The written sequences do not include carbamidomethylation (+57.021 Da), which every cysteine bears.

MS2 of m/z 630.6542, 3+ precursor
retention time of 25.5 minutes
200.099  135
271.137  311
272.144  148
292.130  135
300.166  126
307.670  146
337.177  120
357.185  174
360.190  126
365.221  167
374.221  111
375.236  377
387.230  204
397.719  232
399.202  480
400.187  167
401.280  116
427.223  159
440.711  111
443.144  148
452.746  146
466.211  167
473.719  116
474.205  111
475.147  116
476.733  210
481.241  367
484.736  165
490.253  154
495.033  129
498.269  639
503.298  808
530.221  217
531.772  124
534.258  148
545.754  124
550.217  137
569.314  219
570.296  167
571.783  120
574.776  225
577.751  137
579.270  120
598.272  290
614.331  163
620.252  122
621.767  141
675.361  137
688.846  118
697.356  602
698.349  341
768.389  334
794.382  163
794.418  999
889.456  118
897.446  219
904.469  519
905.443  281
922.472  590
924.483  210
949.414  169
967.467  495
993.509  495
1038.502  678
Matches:
1. AQAQVAQAEAQYQQSIR (very high, 99%)
Calculated monoisotopic mass: 1888.9391 Da
Share of listed intensity explained: 50%
Backbone bonds with an ion: 11 of 16
From protein: HlyD family secretion protein (BruAb1_0317, Q57F67)
Protein positions: 107-123
Order taken from the database: A1-A3, Y12-Q13, S15-R17
Annotated peaks:
200.099  135 [n/a]
271.137  311 [b3]
272.144  148 [n/a]
292.130  135 [internal-QY]
300.166  126 [n/a]
307.670  146 [y5-NH3++]
337.177  120 [n/a]
357.185  174 [n/a]
360.190  126 [n/a]
365.221  167 [n/a]
374.221  111 [n/a]
375.236  377 [y3]
387.230  204 [n/a]
397.719  232 [n/a]
399.202  480 [b4]
400.187  167 [internal-AQAE]
401.280  116 [n/a]
427.223  159 [n/a]
440.711  111 [n/a]
443.144  148 [n/a]
452.746  146 [n/a]
466.211  167 [n/a]
473.719  116 [n/a]
474.205  111 [n/a]
475.147  116 [n/a]
476.733  210 [n/a]
481.241  367 [b5-NH3]
484.736  165 [n/a]
490.253  154 [n/a]
495.033  129 [n/a]
498.269  639 [b5]
503.298  808 [y4]
530.221  217 [n/a]
531.772  124 [n/a]
534.258  148 [n/a]
545.754  124 [n/a]
550.217  137 [n/a]
569.314  219 [b6]
570.296  167 [n/a]
571.783  120 [n/a]
574.776  225 [n/a]
577.751  137 [n/a]
579.270  120 [n/a]
598.272  290 [n/a]
614.331  163 [y5-NH3]
620.252  122 [n/a]
621.767  141 [n/a]
675.361  137 [n/a]
688.846  118 [n/a]
697.356  602 [b7]
698.349  341 [n/a]
768.389  334 [b8]
794.382  163 [n/a]
794.418  999 [y6]
889.456  118 [n/a]
897.446  219 [b9]
904.469  519 [y7-H2O]
905.443  281 [y7-NH3]
922.472  590 [y7]
924.483  210 [n/a]
949.414  169 [n/a]
967.467  495 [n/a]
993.509  495 [y8]
1038.502  678 [n/a]

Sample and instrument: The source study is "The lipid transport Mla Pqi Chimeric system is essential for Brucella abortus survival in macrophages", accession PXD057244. Origin (species): Brucella abortus. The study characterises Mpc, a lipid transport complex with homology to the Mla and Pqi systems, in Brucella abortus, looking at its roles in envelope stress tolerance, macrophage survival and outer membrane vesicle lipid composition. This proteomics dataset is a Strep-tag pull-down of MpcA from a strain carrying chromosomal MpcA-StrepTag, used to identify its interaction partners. The sample: material: cell lysate; extract: Strep-tag affinity pull-down of MpcA (MagStrep XT beads). Proteins were cut into peptides with trypsin. MS instrument: timsTOF Pro.